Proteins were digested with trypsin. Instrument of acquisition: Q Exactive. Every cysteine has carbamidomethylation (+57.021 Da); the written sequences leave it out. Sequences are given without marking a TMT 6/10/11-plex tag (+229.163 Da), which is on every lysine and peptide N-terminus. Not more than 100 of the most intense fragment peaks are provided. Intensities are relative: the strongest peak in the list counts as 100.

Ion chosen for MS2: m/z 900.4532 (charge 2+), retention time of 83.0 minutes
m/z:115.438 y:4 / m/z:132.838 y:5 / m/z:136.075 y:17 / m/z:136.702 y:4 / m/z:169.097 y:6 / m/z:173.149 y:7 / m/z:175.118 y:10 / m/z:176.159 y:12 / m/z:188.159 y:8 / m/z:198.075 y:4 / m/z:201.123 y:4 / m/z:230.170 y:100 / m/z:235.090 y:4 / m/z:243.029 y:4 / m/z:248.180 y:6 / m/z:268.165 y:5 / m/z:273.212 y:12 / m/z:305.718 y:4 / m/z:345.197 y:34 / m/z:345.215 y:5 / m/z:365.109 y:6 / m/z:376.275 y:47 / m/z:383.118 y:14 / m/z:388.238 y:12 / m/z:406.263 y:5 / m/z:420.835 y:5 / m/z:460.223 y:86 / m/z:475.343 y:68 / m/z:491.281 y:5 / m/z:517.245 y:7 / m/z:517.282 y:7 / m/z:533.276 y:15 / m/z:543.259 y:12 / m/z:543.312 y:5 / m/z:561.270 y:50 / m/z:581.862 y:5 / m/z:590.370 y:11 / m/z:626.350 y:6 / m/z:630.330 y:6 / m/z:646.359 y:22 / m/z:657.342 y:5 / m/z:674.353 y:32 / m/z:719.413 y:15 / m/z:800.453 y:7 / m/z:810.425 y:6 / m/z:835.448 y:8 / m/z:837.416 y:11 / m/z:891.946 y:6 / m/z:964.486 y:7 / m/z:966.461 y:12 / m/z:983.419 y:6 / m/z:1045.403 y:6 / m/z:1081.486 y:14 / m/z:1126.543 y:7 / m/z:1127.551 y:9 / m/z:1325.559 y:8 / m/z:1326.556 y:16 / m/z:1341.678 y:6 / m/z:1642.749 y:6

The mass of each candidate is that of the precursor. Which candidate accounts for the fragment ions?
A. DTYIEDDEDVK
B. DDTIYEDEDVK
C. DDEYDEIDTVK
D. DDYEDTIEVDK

Option B, DDTIYEDEDVK. A count of matched b and y ions gives 8 for A, 13 for B, 5 for C and 6 for D.

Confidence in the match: 99%
Identified fragments:
376.275  y1
475.343  y2
590.370  y3
719.413  y4
1126.543  y7
345.197  b1
460.223  b2
561.270  b3
674.353  b4
837.416  b5
966.461  b6
1081.486  b7
1325.559  b9
543.259  b3-H2O
533.276  a3
646.359  a4
136.075  immonium Y
230.170  cleaved tag
1127.551  y7 isotope